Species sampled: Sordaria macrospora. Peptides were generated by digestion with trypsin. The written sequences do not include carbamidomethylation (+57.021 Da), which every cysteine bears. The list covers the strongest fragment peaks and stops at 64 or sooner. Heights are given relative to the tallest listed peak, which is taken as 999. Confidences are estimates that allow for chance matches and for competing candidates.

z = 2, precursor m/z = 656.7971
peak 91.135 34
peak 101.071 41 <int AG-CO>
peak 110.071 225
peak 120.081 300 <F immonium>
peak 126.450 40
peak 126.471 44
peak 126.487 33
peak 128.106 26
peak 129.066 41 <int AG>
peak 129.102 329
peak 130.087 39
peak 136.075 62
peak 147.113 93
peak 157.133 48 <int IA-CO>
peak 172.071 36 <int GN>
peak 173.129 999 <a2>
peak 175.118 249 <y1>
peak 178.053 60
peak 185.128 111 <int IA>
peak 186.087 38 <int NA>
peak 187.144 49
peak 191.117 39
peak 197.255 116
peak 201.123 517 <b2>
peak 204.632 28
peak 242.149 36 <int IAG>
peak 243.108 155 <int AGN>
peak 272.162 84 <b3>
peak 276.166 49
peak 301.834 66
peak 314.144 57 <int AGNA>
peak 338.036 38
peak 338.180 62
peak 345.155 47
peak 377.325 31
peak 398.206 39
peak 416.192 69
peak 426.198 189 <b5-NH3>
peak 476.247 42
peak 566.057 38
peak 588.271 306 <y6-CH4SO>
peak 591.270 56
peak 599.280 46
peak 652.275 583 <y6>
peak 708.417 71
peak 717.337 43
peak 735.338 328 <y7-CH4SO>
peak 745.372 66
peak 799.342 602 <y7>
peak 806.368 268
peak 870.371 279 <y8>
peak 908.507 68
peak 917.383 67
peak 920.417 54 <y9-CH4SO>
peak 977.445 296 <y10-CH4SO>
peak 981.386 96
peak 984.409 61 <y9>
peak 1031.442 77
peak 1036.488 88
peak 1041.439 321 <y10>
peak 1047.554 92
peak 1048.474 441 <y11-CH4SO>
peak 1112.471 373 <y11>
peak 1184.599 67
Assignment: SIAGNAFGTM(+15.99)GDR - 0.90
Chemical formula: C53H85N17O20S; Monoisotopic mass: 1311.5877 Da; Share of listed intensity explained: 70%; Cleavages seen: 7 of 12; Protein: alpha-1,3-glucan synthase (SMACR_05986, A0A8S8ZUS7); Observed mass: 1311.580 Da; Residues the ladder does not order: S1-I2, G8-D12